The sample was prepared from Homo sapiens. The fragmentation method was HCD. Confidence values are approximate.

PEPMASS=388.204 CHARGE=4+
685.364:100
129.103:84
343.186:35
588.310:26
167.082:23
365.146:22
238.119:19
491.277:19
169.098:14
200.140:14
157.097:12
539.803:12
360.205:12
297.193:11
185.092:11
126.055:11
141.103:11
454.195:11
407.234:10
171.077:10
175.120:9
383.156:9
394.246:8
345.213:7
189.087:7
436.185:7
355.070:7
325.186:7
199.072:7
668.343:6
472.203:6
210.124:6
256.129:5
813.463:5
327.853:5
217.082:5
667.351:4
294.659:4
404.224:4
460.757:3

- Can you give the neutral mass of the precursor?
  Evaluating 4 × (m/z − 1.00728) gives 1548.787 Da.

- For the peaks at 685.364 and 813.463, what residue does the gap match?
  That is a gap of 128.099, so it matches lysine (K) (residue mass 128.095).

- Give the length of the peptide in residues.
  Its length is 15 residues.

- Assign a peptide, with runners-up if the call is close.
  Q[+0.9840]SPSAPPAKPPSTQR
Est. probability: 0.99

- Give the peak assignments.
  141.103	AP-CO internal
157.097	SP-CO internal
167.082	SP-H2O internal
169.098	AP internal
175.120	y1
185.092	SP internal
189.087	a2
199.072	b2-H2O
200.140	AK internal
217.082	b2
238.119	PSA-H2O internal
256.129	PSA internal
294.659	y5++
297.193	PAK internal
327.853	y9+++
343.186	y6++
360.205	y10+++
383.156	b4-H2O
394.246	PPAK internal
404.224	y3
407.234	y7++
454.195	b5-H2O
472.203	b5
491.277	y9++
539.803	y10++
588.310	y5
667.351	y6-H2O
668.343	y6-NH3
685.364	y6
813.463	y7

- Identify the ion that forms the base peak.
  Ion: y6. m/z: 685.364. Corresponds to the last 6 residues (PPSTQR), charge 1+.